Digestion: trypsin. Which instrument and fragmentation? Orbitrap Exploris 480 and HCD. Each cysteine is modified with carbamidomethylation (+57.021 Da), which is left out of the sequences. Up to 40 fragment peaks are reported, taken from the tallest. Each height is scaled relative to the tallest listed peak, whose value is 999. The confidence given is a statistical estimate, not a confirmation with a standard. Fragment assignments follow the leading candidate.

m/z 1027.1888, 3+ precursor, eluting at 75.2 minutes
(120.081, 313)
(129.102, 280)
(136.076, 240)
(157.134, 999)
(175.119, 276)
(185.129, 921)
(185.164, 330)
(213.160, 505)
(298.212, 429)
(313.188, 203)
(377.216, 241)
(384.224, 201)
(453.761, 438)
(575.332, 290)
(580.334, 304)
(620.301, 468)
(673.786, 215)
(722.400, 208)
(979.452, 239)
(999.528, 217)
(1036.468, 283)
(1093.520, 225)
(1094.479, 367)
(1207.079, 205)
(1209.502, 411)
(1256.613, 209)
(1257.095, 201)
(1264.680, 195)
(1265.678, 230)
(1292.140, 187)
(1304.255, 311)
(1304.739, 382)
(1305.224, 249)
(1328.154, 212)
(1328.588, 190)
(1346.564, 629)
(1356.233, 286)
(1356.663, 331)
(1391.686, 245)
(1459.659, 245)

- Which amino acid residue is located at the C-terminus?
  R = arginine.

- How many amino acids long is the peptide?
  28 amino acid residues.

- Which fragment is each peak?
  175.119 (y1), 377.216 (y3), 620.301 (y5), 979.452 (y8), 1094.479 (y9), 1209.502 (y10), 1346.564 (y11), 673.786 (y11++), 1459.659 (y12), 1207.079 (y20++), 1256.613 (y21++), 1292.140 (y22++), 1391.686 (y25++), 185.129 (b2), 298.212 (b3), 157.134 (a2), 185.164 (int. VL-CO), 213.160 (int. VL), 313.188 (int. LAGA), 120.081 (immonium F)

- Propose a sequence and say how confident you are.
  AILAGAAVEVLHNFTLIHDDIMDQDTTR
Confidence in the match: 99%

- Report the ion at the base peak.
  At m/z 157.134: a2, corresponding to the first 2 residues (AI), charge 1+, minus CO.

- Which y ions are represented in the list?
  y1, y3, y5, y8, y9, y10, y11, y12, y20, y21, y22 and y25.